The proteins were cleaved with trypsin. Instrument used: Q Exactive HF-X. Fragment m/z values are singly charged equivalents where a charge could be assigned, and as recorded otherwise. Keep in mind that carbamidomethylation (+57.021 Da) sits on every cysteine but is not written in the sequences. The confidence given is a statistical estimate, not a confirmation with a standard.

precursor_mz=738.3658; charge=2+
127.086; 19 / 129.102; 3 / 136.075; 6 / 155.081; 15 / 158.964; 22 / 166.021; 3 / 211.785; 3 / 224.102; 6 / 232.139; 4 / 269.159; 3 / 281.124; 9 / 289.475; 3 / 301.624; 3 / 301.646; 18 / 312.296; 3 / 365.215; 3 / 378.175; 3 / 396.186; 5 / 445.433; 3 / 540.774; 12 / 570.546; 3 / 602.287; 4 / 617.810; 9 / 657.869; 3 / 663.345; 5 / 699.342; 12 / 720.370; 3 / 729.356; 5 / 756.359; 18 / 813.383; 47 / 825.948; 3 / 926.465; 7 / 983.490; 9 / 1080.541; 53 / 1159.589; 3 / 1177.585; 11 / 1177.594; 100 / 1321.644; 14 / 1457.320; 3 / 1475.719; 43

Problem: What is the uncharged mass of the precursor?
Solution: In daltons, 1474.717, from (m/z − 1.00728) × 2.

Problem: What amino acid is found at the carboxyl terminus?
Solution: Arginine (R)

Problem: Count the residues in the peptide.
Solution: 17 residues long.

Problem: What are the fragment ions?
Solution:
| m/z | ion |
|---|---|
| 1177.594 | y13 |
| 1080.541 | y12 |
| 813.383 | y9 |
| 1475.719 | prec |
| 127.086 | a2 |
| 756.359 | y8 |
| 155.081 | b2 |
| 1321.644 | y15 |
| 540.774 | y12++ |
| 699.342 | y7 |
| 983.490 | y11 |
| 617.810 | y14++ |
| 281.124 | b4-H2O |
| 926.465 | y10 |
| 224.102 | b3-H2O |
| 396.186 | b5 |
| 663.345 | b8 |
| 729.356 | prec-H2O++ |
| 602.287 | y6 |
| 232.139 | y2 |
| 378.175 | b5-H2O |
| 1159.589 | y13-H2O |
| 720.370 | b9 |
| 365.215 | int PPGL |

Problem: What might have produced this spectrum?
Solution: GPSGPPGLGGPPGESGR
Estimated confidence: 99%

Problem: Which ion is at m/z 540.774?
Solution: m/z 540.774 is labelled y12++, which refers to the last 12 residues (PGLGGPPGESGR), charge 2+.

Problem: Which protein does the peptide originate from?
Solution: Collagen alpha-1(II) chain (col1a1.S, Q802B5), residues 984 to 1000 (other genes whose proteins hold it: 3).

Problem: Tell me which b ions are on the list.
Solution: b2, b5, b8 and b9.

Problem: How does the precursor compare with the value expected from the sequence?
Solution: The m/z calculates to 738.3655, so the error is +0.4 ppm.